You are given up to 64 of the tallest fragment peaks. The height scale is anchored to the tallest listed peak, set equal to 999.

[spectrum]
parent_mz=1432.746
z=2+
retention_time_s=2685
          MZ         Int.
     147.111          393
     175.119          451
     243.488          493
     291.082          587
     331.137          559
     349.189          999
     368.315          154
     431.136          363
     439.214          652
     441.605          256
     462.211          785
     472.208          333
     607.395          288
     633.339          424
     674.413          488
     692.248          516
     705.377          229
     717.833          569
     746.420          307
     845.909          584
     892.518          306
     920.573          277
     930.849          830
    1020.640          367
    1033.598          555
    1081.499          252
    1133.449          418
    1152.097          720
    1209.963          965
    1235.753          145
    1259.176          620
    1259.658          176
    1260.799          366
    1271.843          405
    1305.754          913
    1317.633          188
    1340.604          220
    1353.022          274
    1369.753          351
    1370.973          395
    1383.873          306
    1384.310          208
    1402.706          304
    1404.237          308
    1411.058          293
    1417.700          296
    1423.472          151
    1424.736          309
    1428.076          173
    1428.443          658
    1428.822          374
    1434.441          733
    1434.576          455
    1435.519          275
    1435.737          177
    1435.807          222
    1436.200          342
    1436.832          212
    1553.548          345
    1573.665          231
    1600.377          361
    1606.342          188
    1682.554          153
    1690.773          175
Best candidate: no peptide assigned
Neutral mass: 2863.477 Da

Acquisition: The protease used was trypsin. Fragmentation by CID.